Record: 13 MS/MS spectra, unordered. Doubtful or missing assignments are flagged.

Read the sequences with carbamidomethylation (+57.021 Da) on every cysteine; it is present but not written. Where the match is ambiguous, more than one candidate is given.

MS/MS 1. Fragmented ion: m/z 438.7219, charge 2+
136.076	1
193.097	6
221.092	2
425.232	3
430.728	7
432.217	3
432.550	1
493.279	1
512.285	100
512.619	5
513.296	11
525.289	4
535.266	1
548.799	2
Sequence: FNKPHAY
Match confidence: doubtful, 35%
Explained peaks:
immonium Y 136.076

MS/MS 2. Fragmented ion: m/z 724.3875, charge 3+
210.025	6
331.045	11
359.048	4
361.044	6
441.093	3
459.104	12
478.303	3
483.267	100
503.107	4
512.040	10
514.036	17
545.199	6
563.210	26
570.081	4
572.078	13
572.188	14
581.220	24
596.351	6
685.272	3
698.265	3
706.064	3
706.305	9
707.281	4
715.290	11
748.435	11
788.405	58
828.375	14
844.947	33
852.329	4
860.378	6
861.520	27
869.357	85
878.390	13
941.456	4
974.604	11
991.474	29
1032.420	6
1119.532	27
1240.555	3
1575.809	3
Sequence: PLPGIQAAIIDDAGNELPPNR
Match confidence: fairly confident, 90%
Precursor mass error: +1.1 ppm
Bonds covered: 6 of 20
Stretches of unproven order: P1-I5, Q6-A8, D11-E16, P18-R21
Explained peaks:
y(4) 483.267
b(9) 861.520
b(10) 974.604
b(8) 748.435
y(5) 596.351
b(5) 478.303
b(16) 1575.809

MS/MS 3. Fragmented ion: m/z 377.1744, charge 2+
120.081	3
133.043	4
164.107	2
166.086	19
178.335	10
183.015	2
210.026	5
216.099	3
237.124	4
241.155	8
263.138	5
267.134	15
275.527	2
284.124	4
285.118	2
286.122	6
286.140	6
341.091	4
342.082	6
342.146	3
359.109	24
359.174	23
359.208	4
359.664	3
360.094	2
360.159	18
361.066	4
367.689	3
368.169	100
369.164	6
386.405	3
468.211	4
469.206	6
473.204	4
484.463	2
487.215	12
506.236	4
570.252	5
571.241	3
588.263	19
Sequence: DGISNTF
Match confidence: leaning, 65%
Explained peaks:
precursor-H2O++ 368.169
y(1) 166.086
b(6) 588.263
y(2) 267.134
b(5) 487.215
b(3) 286.140
b(5)-H2O 469.206
b(6)-H2O 570.252
y(4) 468.211
b(6)-NH3 571.241
immonium F 120.081
int NT 216.099

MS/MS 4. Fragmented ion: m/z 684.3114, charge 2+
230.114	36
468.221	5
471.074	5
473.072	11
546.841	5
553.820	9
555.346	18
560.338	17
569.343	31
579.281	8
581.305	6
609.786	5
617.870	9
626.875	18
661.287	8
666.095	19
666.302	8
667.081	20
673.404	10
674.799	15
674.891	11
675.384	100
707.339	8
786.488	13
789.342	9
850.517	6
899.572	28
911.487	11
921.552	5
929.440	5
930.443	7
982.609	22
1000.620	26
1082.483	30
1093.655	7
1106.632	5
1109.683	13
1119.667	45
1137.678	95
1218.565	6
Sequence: GDIPDYQASSLAM
Match confidence: fairly confident, 85%
Precursor mass error: +0.6 ppm
Bonds covered: 4 of 12
From protein: Pyrimidine-nucleoside phosphorylase (pdp, Q99SC3)
Position in protein: 31-43
Protein's organism: Staphylococcus aureus
Stretches of unproven order: G1-I3, P4-Y6, A8-A12
Explained peaks:
y(10) 1082.483
b(7) 789.342
b(6) 661.287
y(7) 707.339
y(6) 579.281
b(12) 1218.565

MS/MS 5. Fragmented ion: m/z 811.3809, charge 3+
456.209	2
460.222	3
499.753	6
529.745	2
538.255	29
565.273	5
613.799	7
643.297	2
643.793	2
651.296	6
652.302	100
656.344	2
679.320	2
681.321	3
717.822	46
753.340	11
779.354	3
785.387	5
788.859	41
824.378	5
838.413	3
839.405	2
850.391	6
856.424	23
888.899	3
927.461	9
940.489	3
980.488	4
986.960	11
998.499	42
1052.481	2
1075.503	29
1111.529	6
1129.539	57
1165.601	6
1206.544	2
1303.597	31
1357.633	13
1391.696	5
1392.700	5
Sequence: ISQMPVEAAAMPMPQAQSTDSNK
Match confidence: confident, 99%
Precursor mass error: +1.1 ppm
Bonds covered: 13 of 22
From protein: Biotin carboxyl carrier protein of acetyl-CoA carboxylase (accB, A0A0H3JRK8)
Position in protein: 45-67
Protein's organism: Staphylococcus aureus
Stretches of unproven order: I1-Q3, P5-V6, P14-Q15, S18-K23
Explained peaks:
y(12)++ 652.302
b(11) 1129.539
y(13)++ 717.822
b(10) 998.499
y(15)++ 788.859
y(12) 1303.597
y(10) 1075.503
y(10)++ 538.255
b(8) 856.424
b(13) 1357.633
y(14)++ 753.340
y(19)++ 986.960
b(9) 927.461
y(6) 651.296
y(8) 850.391
b(11)-H2O 1111.529
b(7) 785.387
y(16)++ 824.378
b(10)-H2O 980.488
y(7) 779.354
y(17)++ 888.899
b(4) 460.222
b(8)-H2O 838.413
y(20)++ 1052.481
b(8)-NH3 839.405
y(11) 1206.544
y(12)-NH3++ 643.793
b(6) 656.344
y(12)-H2O++ 643.297
y(10)-NH3++ 529.745

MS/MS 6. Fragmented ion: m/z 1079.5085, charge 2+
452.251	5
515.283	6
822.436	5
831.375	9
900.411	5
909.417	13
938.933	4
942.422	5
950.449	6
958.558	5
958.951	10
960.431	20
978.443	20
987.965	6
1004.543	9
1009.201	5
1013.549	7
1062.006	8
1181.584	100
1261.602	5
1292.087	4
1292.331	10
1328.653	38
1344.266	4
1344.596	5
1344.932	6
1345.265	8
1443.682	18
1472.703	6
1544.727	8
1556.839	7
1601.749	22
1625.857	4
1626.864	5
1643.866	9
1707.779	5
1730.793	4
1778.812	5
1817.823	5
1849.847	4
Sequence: EIVSEGTDFPDFDAALAACK picked at isotope +2
Match confidence: tentative, 50%
Explained peaks:
b(9) 978.443
b(9)-H2O 960.431
b(8) 831.375
a(9) 950.449
b(17) 1778.812
b(16) 1707.779
b(18) 1849.847

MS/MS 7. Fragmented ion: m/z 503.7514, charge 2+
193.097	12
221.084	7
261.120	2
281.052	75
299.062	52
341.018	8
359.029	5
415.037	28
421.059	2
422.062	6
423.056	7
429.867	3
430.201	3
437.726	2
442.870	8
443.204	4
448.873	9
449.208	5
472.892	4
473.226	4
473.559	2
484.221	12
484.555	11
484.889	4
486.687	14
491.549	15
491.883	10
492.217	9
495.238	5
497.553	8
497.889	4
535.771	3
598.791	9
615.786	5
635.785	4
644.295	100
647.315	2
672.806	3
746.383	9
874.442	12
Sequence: none found

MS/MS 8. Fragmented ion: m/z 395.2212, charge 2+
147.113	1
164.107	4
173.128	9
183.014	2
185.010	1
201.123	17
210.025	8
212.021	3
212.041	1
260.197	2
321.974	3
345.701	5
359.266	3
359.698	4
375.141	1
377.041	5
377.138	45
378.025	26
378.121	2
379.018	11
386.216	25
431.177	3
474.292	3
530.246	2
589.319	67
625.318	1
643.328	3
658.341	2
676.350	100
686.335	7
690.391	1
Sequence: ISDDVLK
Match confidence: confident, 99%
Precursor mass error: -0.2 ppm
Bonds covered: 6 of 6
From protein: Phosphoribosylamine--glycine ligase (purD, P65895)
Position in protein: 235-241
Protein's organism: Staphylococcus aureus
Stretches of unproven order: none
Explained peaks:
y(6) 676.350
y(5) 589.319
precursor-H2O++ 386.216
b(2) 201.123
a(2) 173.128
b(6) 643.328
y(3) 359.266
y(4) 474.292
b(4) 431.177
y(6)-H2O 658.341
b(5) 530.246
y(2) 260.197
y(1) 147.113
b(6)-H2O 625.318

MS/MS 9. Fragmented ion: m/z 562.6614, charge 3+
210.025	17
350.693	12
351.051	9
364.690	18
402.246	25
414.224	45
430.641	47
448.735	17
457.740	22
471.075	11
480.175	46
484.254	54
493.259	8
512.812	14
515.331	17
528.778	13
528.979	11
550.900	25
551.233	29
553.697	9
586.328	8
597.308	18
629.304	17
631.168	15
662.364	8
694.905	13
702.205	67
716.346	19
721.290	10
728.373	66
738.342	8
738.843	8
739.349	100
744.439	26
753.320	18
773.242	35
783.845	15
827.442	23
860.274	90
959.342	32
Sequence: TPVINHPEVAILGIGR
Match confidence: leaning, 80%
Explained peaks:
y(14)++ 744.439
y(4) 402.246
y(5) 515.331
y(10)++ 512.812
y(13)++ 694.905
y(15)+++ 528.979
b(11)++ 586.328
b(6) 662.364

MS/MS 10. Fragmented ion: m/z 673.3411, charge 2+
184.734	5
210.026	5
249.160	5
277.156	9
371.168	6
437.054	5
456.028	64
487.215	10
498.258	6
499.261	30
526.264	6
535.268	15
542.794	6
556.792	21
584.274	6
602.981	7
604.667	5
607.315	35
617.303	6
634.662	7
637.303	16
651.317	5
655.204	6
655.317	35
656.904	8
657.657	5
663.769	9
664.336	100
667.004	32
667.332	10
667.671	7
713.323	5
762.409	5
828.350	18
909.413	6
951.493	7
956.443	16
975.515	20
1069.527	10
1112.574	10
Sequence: IYIKDENVHTN
Match confidence: confident, 99%
Precursor mass error: +0.2 ppm
Bonds covered: 8 of 10
From protein: Pyruvate carboxylase (pycA, A0A0H3JRU9)
Position in protein: 1055-1065
Protein's organism: Staphylococcus aureus
Stretches of unproven order: I1-Y2, N7-V8
Explained peaks:
precursor-H2O++ 664.336
b(10)++ 607.315
b(9)++ 556.792
b(8) 975.515
y(7) 828.350
y(8) 956.443
y(9)++ 535.268
y(9) 1069.527
int KDEN 487.215
b(9) 1112.574
b(2) 277.156
y(3) 371.168
y(9)-H2O++ 526.264
y(5) 584.274
a(2) 249.160
y(6) 713.323
b(6) 762.409

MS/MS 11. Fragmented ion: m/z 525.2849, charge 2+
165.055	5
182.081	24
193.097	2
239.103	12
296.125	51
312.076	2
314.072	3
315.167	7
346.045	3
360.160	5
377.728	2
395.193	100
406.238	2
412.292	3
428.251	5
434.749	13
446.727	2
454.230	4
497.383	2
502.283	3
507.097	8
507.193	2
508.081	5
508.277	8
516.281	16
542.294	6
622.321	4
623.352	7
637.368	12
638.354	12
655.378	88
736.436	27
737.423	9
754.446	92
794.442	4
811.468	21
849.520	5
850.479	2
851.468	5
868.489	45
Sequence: VQSVLGGINY
Match confidence: tentative, 40%
Explained peaks:
b(8) 754.446
y(2) 296.125
b(9) 868.489
b(8)-H2O 736.436
y(1) 182.081
precursor-H2O++ 516.281
b(8)-NH3 737.423
b(3) 315.167
b(7)-H2O 623.352
int QSVL 428.251
b(9)-NH3 851.468
b(9)-H2O 850.479

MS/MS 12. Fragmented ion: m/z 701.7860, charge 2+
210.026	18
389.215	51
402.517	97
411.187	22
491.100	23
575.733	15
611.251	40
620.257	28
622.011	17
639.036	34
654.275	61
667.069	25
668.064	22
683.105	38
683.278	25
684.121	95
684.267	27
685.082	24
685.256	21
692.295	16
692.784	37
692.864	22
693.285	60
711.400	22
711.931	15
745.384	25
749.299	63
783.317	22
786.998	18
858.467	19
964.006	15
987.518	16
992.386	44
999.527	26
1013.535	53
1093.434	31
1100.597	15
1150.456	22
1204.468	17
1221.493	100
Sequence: VEFDEENETGAY
Match confidence: confident, 99%
Precursor mass error: +0.2 ppm
Bonds covered: 6 of 11
From protein: Small ribosomal subunit protein bS1 (rpsA, Q99U14)
Position in protein: 74-85
Protein's organism: Staphylococcus aureus
Stretches of unproven order: V1-E5, N7-E8
Explained peaks:
b(11) 1221.493
b(6) 749.299
y(6) 654.275
precursor-H2O++ 13C 693.285
b(8) 992.386
precursor-H2O++ 692.784
b(9) 1093.434
b(5) 620.257
y(7) 783.317
b(10) 1150.456
y(4) 411.187
b(11)-NH3 1204.468

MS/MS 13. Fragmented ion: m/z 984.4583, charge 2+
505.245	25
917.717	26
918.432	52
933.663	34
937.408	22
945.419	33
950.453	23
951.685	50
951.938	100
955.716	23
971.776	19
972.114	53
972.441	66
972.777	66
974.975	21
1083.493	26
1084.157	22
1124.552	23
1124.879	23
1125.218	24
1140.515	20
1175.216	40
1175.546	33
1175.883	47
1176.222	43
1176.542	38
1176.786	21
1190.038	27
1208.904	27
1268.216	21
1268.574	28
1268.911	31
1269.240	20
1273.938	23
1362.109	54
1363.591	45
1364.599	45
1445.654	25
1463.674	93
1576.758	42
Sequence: EFSLKPMDSEEAVLQMN
Match confidence: fairly confident, 90%
Precursor mass error: +0.2 ppm
Bonds covered: 5 of 16
From protein: Ribosome hibernation promotion factor (hpf, Q99VM3)
Position in protein: 138-154
Protein's organism: Staphylococcus aureus
Stretches of unproven order: E1-K5, P6-A12, Q15-M16
Explained peaks:
b(13) 1463.674
b(16)++ 918.432
b(12) 1364.599
y(12) 1363.591
b(14) 1576.758
b(13)-H2O 1445.654
y(4) 505.245

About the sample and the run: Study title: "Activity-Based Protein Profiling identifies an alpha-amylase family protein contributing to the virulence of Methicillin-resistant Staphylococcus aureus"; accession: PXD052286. Material from Staphylococcus aureus was analysed. Activity-based protein profiling was used to find active retaining glycosidases in methicillin-resistant Staphylococcus aureus as possible drug targets. Live USA300 JE2 cells were labelled with a cocktail of three biotinylated glycosidase probes or with DMSO vehicle, in three biological replicates, and the probe-bound proteins were enriched on streptavidin and identified by LC-MS/MS. Candidate enzymes were then tested by CRISPRi silencing for growth, biofilm formation and virulence. Sample conditions: strain: USA300 JE2; material: cells; medium: tryptic soy agar with 100 mM MgCl2; time: 24 h growth; extract: streptavidin enrichment of probe-labelled proteins. The enzyme used for digestion was trypsin. Spectra were recorded on LTQ Orbitrap using CID fragmentation.